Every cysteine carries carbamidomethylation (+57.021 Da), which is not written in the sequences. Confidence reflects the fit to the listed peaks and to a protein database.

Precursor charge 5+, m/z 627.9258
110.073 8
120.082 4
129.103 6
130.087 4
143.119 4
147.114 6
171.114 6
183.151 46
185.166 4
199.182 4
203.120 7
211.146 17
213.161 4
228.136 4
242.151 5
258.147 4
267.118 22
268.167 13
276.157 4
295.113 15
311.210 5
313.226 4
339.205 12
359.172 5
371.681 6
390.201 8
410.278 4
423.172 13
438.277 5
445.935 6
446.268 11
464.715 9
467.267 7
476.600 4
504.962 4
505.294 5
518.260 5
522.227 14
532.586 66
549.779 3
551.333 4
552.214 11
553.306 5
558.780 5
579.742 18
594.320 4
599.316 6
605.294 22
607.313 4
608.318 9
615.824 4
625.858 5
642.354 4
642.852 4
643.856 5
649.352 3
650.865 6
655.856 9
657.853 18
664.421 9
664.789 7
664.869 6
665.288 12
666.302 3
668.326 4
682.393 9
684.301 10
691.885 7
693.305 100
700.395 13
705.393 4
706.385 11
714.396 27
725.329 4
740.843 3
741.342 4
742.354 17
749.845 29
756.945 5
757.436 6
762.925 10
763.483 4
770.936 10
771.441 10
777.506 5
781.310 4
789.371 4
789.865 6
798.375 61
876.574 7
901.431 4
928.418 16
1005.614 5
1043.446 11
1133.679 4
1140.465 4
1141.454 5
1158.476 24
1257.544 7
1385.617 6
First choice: M[Oxidation]FQEIVHKSVVLIPLGAVDDGEHSQNEK
Match confidence: 0.99
Competing matches: none in contention
Elemental formula: C137H219N37O45S
Precursor mass error: +7.0 ppm
Matched intensity: 77%
Cleavages seen: 22 of 27
Organism: Homo sapiens
Neutral mass: 3134.593 Da
Ions assigned:
110.073	immonium H
120.082	immonium F
129.103	y1-H2O+
130.087	y1-NH3+
143.119	int LG-CO
147.114	y1+
171.114	int LG
183.151	int IP-CO
185.166	int IV-CO
211.146	int IP
213.161	int IV
228.136	int GAV
242.151	int LGA
258.147	y2-H2O+
267.118	a2+
268.167	int PLG
276.157	y2+
295.113	b2+
339.205	int PLGA
359.172	b3-CH4SO+
371.681	y6++
390.201	y3+
423.172	b3+
438.277	int PLGAV
464.715	y8++
476.600	b12+++
518.260	y4+
522.227	y9++
532.586	y15+++
549.779	b9-H2O++
552.214	b4+
553.306	int PLGAVD
558.780	b9++
579.742	y10++
599.316	b10-H2O++
605.294	y5+
608.318	b10++
657.853	b11++
664.789	y12++
684.301	y13-H2O++
693.305	y13++
705.393	b12-H2O++
714.396	b12++
725.329	y6-NH3+
740.843	y14-H2O++
741.342	y14-NH3++
742.354	y6+
749.845	y14++
770.936	b13++
771.441	b13++ isotope
789.371	y15-H2O++
789.865	y15-NH3++
798.375	y15++
901.431	b7+
928.418	y8+
1043.446	y9+
1140.465	y10-H2O+
1141.454	y10-NH3+
1158.476	y10+
1257.544	y11+

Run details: The origin of the sample is Homo sapiens. Protein digestion was performed with trypsin. Dissociation method: HCD.